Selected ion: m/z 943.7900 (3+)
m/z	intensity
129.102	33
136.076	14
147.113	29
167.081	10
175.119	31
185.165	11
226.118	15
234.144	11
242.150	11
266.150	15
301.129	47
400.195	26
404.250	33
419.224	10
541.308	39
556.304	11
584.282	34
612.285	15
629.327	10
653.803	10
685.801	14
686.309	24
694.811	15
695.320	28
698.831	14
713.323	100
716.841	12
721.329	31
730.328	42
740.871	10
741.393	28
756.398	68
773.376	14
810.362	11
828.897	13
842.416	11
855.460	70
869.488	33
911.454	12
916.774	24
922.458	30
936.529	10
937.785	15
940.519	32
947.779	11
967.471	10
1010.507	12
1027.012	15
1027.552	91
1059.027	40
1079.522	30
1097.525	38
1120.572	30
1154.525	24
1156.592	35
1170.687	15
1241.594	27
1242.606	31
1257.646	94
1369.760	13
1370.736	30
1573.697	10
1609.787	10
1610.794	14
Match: PSVYHEPSSIGSM(+15.99)ALTESALSQHGLSK (0.99)
Modified residues: oxidation on M13
Calculated mass: 2828.3651 Da
Explained intensity: 67%
Cleavages seen: 16 of 26
Protein: Hyccin (HYCC1, Q9BYI3)
Location: 133-159
Neutral mass: 2828.348 Da
Order not fixed by the main ion series: P1-H5, S8-I10, G11-M13, S21-Q22, G24-L25
Explained peaks:
ion	m/z
y1-H2O	129.10
imm Y	136.08
y1	147.11
b2-H2O	167.08
y2	234.14
b3-H2O	266.15
internal YH	301.13
internal VYH	400.20
y4	404.25
y5	541.31
b5	584.28
b12-H2O 2+	612.29
y12 2+	629.33
b13-H2O 2+	685.80
b13 2+	694.81
b6-H2O	695.32
b6	713.32
b14-H2O 2+	721.33
b14 2+	730.33
y7	756.40
y8	869.49
p-CH4SO 3+	922.46
p-H2O 3+	937.79
y9	940.52
y20 2+	1010.51
y10	1027.55
y21 2+	1059.03
b10-H2O	1079.52
b10	1097.53
y11	1156.59
y12	1257.65
y13	1370.74
b16-CH4SO	1609.79
b16-CH4SO iso1	1610.79

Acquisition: Sample species: Homo sapiens. Conditions of this sample: run type: fraction series; strain: HEK293; material: cells; dose: 250 µg peptide; fraction: 05. Protease for the digest: trypsin. Fragmentation type: HCD.